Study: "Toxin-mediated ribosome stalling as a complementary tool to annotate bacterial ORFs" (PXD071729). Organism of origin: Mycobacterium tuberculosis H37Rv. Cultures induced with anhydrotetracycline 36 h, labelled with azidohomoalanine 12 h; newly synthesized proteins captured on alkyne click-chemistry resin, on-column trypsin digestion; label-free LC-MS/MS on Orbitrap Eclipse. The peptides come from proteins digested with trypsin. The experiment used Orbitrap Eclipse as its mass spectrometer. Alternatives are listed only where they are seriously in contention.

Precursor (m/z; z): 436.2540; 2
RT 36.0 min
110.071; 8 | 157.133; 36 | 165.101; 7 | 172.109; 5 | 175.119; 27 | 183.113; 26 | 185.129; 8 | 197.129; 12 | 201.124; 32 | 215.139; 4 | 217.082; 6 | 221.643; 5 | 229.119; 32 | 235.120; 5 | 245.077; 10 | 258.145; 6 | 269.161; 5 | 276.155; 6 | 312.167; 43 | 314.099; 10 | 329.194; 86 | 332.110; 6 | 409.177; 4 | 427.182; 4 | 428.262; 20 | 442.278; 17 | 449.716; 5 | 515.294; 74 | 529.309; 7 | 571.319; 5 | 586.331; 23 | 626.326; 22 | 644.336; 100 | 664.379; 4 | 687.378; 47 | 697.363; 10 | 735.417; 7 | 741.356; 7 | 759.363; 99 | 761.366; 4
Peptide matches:
1) ALTGSPVAR | 99%
Modifications: none | Theoretical neutral mass: 870.4923 Da | Precursor mass error: +1.3 ppm | Intensity explained: 20% | Measured neutral mass: 870.493 Da
Peak identities:
157.133	a2
175.119	y1
185.129	b2
221.643	y4^2+
442.278	y4
529.309	y5
586.331	y6
687.378	y7
Likely interfering peptide: LDESVPGR (2+, m/z 436.73): b2 229.119, y3 329.194, y4 428.262, y5 515.294, y6 644.336, y7 759.363